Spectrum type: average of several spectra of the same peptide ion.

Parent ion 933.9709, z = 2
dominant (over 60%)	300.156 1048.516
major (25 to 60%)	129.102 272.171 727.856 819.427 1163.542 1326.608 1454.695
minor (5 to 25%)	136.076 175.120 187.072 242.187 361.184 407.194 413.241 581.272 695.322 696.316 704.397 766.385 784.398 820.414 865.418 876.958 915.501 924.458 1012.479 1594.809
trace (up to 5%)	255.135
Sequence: DALIKYDPANAQTYQR
How sure: 99%
Not ruled out: none found
Monoisotopic mass: 1865.9272 Da
Explained intensity: 71%
Backbone bonds with an ion: 8 of 15
Stretches of unproven order: D1-A2, P8-N10, A11-Q15
Annotated peaks:
mz,ion
136.08,immonium Y
175.12,y1+
187.07,b2+
242.19,internal-IK
300.16,b3+
407.19,internal-KYD
413.24,b4+
704.40,b6+
727.86,y12++
766.39,y6+
784.40,y13++
819.43,b7+
1048.52,y9+
1163.54,y10+
1326.61,y11+
1454.70,y12+

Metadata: Species of origin: Escherichia coli. These are HCD spectra.